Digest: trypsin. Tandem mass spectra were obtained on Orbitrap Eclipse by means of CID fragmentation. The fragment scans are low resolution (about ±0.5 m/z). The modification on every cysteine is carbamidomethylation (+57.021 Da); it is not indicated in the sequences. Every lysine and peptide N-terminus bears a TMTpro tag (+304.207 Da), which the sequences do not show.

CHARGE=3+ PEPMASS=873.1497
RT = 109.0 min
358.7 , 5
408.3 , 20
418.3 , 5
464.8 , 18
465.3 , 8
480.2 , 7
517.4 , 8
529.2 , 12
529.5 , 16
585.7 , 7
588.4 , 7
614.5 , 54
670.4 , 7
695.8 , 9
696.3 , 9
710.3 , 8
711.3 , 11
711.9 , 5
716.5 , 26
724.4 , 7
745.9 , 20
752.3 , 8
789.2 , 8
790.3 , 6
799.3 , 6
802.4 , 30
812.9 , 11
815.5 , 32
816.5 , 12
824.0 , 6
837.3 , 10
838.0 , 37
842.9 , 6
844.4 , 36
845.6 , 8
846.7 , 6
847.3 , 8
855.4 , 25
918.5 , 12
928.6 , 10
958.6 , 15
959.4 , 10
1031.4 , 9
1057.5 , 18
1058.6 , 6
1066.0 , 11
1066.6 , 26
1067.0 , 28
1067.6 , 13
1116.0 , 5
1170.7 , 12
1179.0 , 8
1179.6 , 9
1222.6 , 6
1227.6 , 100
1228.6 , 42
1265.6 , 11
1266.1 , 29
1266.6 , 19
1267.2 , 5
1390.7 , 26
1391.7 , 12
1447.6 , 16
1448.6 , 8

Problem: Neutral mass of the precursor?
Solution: (m/z − 1.00728) × 3 = 2616.427 Da.

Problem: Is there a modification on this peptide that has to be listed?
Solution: Modifications to report: none.

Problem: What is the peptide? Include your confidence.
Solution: IVAQVLELGYPVLEFSQHDR (almost certain)

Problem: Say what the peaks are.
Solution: 789.2 is y6; 918.5 is y7 +E; 1031.4 is y8 +L; 1227.6 is y10 +PV; 614.5 is y10^2+; 1447.6 is y12 +GY; 724.4 is y12^2+; 418.3 is b1 +I; 517.4 is b2 +V; 588.4 is b3 +A; 716.5 is b4 +Q; 815.5 is b5 +V; 928.6 is b6 +L; 1057.5 is b7 +E; 529.5 is b7^2+; 1170.7 is b8 +L; 695.8 is y11^2+ or b10^2+; 1390.7 is y11 or b10; 816.5 is b5 isotope; 1058.6 is b7 isotope; 1228.6 is y10 isotope; 1448.6 is y12 isotope